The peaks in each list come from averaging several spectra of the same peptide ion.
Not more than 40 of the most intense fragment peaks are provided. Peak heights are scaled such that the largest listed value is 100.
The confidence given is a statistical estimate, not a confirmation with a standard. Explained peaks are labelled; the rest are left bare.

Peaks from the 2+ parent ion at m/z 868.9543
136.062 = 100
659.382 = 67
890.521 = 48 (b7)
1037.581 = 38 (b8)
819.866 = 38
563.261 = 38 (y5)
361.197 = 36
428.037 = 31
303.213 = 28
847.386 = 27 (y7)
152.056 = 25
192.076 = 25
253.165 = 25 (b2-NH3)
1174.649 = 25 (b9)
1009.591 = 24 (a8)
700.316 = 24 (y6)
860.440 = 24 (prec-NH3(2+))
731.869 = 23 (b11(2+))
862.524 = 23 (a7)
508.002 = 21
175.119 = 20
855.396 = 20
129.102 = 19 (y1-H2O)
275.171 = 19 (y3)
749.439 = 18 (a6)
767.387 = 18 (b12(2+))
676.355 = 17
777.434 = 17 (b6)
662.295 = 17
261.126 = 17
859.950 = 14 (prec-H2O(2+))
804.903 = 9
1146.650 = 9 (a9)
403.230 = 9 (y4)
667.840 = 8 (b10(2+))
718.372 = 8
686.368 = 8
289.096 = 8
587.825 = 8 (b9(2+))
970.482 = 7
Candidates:
#1 LRHEQIIFHC[+57.0215]QAGK | 0.99
PTMs: carbamidomethylation on C10; Formula: C76H121N25O20S; Calculated monoisotopic mass: 1735.8940 Da; Explained intensity: 48%; Bond coverage: 7 of 13; Organism: Escherichia coli; Residues the ladder does not order: L1-I6, G13-K14

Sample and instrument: Species: Escherichia coli. Dissociation method: HCD.